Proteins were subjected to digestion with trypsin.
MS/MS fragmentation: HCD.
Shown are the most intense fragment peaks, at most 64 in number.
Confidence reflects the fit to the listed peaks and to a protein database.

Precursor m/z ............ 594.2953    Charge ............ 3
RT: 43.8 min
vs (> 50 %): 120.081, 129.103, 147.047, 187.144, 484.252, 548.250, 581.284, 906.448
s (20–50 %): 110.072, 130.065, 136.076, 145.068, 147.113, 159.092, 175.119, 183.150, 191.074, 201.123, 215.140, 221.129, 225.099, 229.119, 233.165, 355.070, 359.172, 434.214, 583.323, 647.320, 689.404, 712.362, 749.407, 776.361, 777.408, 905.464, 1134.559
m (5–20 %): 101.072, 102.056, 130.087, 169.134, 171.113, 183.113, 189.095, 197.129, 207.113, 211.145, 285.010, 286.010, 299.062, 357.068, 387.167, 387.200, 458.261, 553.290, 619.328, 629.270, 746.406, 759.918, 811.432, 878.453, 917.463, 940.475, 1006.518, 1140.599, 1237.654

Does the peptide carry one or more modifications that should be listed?
Affirmative: oxidation on M12.

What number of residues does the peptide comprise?
14 amino acid residues.

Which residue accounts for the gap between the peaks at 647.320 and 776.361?
The spacing of 129.041 matches glutamate (E), whose residue mass is 129.043.

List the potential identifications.
RYNFPVEVEVPM[Oxidation]ER - 99%

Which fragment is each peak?
immonium E = 102.056, immonium F = 120.081, immonium Y = 136.076, y1 = 175.119, internal NFP = 359.172, y3-CH4SO = 387.200, b3 = 434.214, y4-CH4SO = 484.252, y4 = 548.250, a4 = 553.290, b4 = 581.284, y5-CH4SO = 583.323, y5 = 647.320, y6-CH4SO = 712.362, a6 = 749.407, y6 = 776.361, b6 = 777.408, y7-CH4SO = 811.432, a7 = 878.453, b7 = 906.448, y8-CH4SO = 940.475, b9 = 1134.559

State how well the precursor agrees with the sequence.
Error in ppm: +1.5 (calculated m/z 594.2944).